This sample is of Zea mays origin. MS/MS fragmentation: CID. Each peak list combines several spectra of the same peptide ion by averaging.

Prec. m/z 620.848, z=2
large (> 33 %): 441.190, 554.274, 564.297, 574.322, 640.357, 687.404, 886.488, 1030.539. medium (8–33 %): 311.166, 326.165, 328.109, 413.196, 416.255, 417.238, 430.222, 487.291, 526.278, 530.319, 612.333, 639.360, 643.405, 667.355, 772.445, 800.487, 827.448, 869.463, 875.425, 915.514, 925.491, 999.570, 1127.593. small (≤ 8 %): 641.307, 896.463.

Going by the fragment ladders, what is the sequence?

A precursor at m/z 620.848 with charge 2+ means a neutral mass of 1239.681 Da.

Stepping through the y ions from the C-terminus, beginning from water plus a proton (19.018):
y? 416.255: +397.237 = an unassigned stretch
y? 487.291: +71.036 = A
y? 574.322: +87.031 = S
y? 687.404: +113.082 = L/I
y? 800.487: +113.083 = L/I
y? 915.514: +115.027 = D
y? 1030.539: +115.025 = D
y? 1127.593: +97.054 = P
From the last y ion to the intact peptide (MH+): 113.10 = L/I

b ladder, read from the N-terminal end, beginning with a proton (1.007):
b? 326.165: +325.158 = an unassigned stretch
b? 441.190: +115.025 = D
b? 554.274: +113.084 = L/I
b? 667.355: +113.081 = L/I
b? 896.463: +229.108 = perhaps Q + T (order unknown)
How far from the last b ion to MH+ minus water? 326.22 = an unassigned stretch

The complement of y 416.255 lies 71.02 from b 896.463: A

So far the sequence reads LPDDLLSAA[326.22 Da], with masses in place of the unread parts. Any L could be I.

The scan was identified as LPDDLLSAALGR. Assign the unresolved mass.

LGR weighs 326.207, for the gap of 326.22.
Calculated mass 1239.682 Da; observed 1239.681 Da.

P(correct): 99%
What each peak is: 416.26 y4 | 487.29 y5 | 574.32 y6 | 687.40 y7 | 800.49 y8 | 915.51 y9 | 1030.54 y10 | 1127.59 y11 | 564.30 y11++ | 326.17 b3 | 441.19 b4 | 554.27 b5 | 667.36 b6 | 896.46 b9 | 413.20 a4 | 526.28 a5 | 639.36 a6 | 328.11 int. PDD | 641.31 int. PDDLLS